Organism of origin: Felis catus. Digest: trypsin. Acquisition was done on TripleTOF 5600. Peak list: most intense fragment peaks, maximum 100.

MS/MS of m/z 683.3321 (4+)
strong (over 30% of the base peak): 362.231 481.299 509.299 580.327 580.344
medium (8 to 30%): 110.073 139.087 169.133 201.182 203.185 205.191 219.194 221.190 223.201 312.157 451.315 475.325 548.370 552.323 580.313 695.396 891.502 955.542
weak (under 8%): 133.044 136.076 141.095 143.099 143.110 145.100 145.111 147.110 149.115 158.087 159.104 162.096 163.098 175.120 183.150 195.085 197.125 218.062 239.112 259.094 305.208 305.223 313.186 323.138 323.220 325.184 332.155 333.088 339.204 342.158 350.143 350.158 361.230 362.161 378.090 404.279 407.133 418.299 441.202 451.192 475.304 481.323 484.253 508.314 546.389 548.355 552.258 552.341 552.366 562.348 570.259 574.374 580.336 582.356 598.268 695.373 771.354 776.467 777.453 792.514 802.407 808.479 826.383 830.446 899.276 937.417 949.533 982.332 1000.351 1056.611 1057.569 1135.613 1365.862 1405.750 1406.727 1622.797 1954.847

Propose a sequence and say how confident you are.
{"(itraq8)-GFAPVDGC(cam)GC(cam)PDHTFLDEK(itraq8)": 0.99}

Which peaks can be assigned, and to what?
imm H 110.073, imm C(cam) 133.044, internal-PVD 312.157, internal-DGC(cam) 333.088, b1 362.231, internal-C(cam)GC(cam) 378.090, y1 451.315, a2 481.299, b2 509.299, a3 552.341, y2-18 562.348, b3 580.336, internal-PDHTF 598.268, y3 695.396, b5 776.467, y4 808.479, b6 891.502, y5 955.542, y9 1405.750, y11 1622.797, y14 1954.847

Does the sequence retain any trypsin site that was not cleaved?
Count: 0.

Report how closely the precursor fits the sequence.
Using the theoretical m/z of 683.3333, one obtains an error of -1.7 ppm.

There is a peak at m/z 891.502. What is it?
The m/z 891.502 peak is b6, meaning the first 6 residues (GFAPVD), charge 1+.

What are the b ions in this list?
b1, b2, b3, b5 and b6.